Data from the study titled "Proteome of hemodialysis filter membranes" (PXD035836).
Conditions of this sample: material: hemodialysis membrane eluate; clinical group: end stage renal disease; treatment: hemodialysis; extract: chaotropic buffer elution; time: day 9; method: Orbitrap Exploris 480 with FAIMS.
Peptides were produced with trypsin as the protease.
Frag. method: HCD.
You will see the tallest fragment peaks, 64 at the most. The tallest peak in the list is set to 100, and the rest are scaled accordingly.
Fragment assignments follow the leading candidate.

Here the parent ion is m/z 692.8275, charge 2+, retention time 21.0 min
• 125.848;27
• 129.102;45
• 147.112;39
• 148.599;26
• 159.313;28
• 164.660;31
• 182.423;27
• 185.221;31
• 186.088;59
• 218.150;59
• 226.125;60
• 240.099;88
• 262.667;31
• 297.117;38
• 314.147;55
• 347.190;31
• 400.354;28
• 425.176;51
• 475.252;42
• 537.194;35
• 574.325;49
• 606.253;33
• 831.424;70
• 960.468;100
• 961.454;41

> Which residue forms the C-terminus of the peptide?
Residue: lysine (K).

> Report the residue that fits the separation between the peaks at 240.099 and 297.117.
A residue mass of 57.021, that of glycine (G), matches the observed gap of 57.018.

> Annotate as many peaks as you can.
960.468 y8 | 240.099 b2 | 831.424 y7 | 186.088 int. QG | 218.150 y2 | 314.147 int. QGQ | 425.176 b4 | 574.325 y5 | 129.102 y1-H2O | 475.252 y4 | 147.112 y1 | 297.117 b3 | 537.194 b5-NH3 | 347.190 y3

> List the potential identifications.
(pyro)-QQGQEEQVQEAK, 0.90

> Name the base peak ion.
m/z 960.468 corresponds to y8, i.e. the last 8 residues (EEQVQEAK), charge 1+.

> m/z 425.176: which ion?
mz=425.176; ion=b4; description=the first 4 residues (QQGQ), charge 1+

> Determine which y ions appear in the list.
y1, y2, y3, y4, y5, y7 and y8.

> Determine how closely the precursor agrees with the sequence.
The error is +10.0 ppm relative to the theoretical m/z of 692.8206.